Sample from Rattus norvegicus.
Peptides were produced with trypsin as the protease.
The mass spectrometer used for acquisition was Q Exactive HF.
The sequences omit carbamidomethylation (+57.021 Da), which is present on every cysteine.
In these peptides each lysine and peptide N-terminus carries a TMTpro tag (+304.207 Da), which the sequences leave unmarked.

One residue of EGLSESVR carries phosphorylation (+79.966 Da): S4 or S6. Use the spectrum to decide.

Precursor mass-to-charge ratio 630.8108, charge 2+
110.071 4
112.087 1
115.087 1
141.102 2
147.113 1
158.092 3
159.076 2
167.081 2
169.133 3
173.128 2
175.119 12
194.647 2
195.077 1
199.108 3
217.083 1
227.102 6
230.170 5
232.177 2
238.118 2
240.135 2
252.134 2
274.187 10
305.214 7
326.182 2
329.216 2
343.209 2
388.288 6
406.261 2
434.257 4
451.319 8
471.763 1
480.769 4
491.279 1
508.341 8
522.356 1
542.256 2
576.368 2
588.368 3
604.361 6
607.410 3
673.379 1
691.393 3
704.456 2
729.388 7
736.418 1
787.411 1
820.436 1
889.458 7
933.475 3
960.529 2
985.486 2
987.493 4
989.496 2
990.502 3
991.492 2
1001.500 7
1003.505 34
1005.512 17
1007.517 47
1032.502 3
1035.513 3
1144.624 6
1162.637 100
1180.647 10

The modified site is S6, giving EGLSES[+79.9663]VR. Agreement with b4 at 691.393 and b5 at 820.436 is found for S6 but not for S4.

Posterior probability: 0.99
Peaks accounted for: 175.119 = y1; 274.187 = y2; 305.214 = cleaved tag; 889.458 = b6-H3PO4; 729.388 = y7-H3PO4; 604.361 = b3; 434.257 = b1; 691.393 = b4; 158.092 = y1-NH3; 406.261 = a1; 576.368 = a3; 343.209 = y3-H3PO4; 491.279 = b2; 820.436 = b5; 673.379 = b4-H2O; 112.087 = imm R-NH3